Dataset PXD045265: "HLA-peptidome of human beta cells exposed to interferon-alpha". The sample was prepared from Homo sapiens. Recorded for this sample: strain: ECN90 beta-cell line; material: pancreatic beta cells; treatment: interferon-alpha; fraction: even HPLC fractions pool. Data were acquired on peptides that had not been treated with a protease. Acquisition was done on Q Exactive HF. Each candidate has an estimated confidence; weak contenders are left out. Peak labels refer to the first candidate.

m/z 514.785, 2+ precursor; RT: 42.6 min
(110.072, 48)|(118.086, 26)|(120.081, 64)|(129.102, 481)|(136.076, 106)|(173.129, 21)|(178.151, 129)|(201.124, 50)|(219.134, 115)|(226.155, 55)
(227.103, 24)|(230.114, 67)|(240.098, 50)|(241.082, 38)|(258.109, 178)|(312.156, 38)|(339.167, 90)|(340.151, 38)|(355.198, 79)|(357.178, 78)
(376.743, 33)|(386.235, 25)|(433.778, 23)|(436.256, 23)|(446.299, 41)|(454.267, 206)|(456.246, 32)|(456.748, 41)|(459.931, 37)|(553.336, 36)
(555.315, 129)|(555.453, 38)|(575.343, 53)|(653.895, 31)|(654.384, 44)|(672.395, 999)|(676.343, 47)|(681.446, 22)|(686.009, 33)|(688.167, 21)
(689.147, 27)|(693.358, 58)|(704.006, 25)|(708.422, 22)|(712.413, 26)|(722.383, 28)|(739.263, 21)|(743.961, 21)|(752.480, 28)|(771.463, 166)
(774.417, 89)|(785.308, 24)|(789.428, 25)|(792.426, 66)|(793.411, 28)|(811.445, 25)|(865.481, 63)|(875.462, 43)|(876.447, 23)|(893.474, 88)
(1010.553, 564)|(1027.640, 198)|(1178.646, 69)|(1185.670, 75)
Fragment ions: y1 = 118.09; y2-H2O = 201.12; y2 = 219.13; int PE = 227.10; a2 = 230.11; b2-H2O = 240.10; b2-NH3 = 241.08; b2 = 258.11; b3-H2O = 339.17; b3-NH3 = 340.15; int PEK = 355.20; b3 = 357.18; y7^2 = 386.24; y4 = 446.30; int VPEK = 454.27; b8^2 = 456.25; int PEKVT = 555.32; y5 = 575.34; y6-H2O = 654.38; y6 = 672.40; b6-H2O = 693.36; y7 = 771.46; b7-H2O = 792.43; b7-NH3 = 793.41; b8-H2O = 893.47
Putative IDs:
1. QEVPEKVTV | very high, 99%
Formula: C45H77N11O16
Theoretical neutral mass: 1027.5550 Da
Explained intensity: 50%
Bonds covered: 6 of 8
From protein: Histone-lysine N-methyltransferase SETD5 (SETD5, Q9C0A6)
Observed mass: 1027.555 Da
Residues the ladder does not order: Q1-E2, K6-V7